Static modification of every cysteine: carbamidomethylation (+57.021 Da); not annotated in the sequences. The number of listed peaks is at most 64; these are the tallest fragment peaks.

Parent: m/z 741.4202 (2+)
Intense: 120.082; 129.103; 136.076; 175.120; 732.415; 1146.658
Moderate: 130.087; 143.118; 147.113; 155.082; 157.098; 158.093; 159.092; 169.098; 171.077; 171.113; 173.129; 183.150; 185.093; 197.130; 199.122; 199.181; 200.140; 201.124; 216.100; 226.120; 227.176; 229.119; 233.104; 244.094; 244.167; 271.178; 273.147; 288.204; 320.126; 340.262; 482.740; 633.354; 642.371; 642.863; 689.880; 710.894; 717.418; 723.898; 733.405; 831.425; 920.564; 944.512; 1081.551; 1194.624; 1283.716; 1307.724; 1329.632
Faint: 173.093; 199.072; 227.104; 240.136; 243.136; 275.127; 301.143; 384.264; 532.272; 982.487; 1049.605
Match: (ac)-RHPEYAVSVLLR (85%)
Calculated mass: 1480.8150 Da
Explained intensity: 50%
Backbone bonds with an ion: 8 of 11
Source protein: Albumin (ALB, P02769)
Position in protein: 360-371
Precursor neutral mass: 1480.826 Da
Order not shown by the fragments: Y5-S8
Peak assignments: immonium Y (136.08), AV-CO internal (143.12), y1-NH3+ (158.09), AV internal (171.11), y1+ (175.12), b1+ (199.12), LL-CO internal (199.18), PE internal (227.10), LL internal (227.18), y2-NH3+ (271.18), y2+ (288.20), y3-NH3+ (384.26), b8-H2O++ (482.74), b9-H2O++ (532.27), y11-H2O++ (633.35), y11++ (642.37), precursor-H2O++ (732.42), y8+ (920.56), b8+ (982.49), y9+ (1049.61), b9+ (1081.55), y10+ (1146.66), b10+ (1194.62), y11+ (1283.72), b11+ (1307.72)

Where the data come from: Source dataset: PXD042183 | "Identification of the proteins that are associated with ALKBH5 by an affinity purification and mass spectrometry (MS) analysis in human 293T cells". Sample source (organism): Homo sapiens. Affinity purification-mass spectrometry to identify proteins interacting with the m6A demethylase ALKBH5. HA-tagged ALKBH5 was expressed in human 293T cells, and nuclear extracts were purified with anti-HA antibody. The digestion used trypsin. MS instrument: Q Exactive | fragmentation: HCD.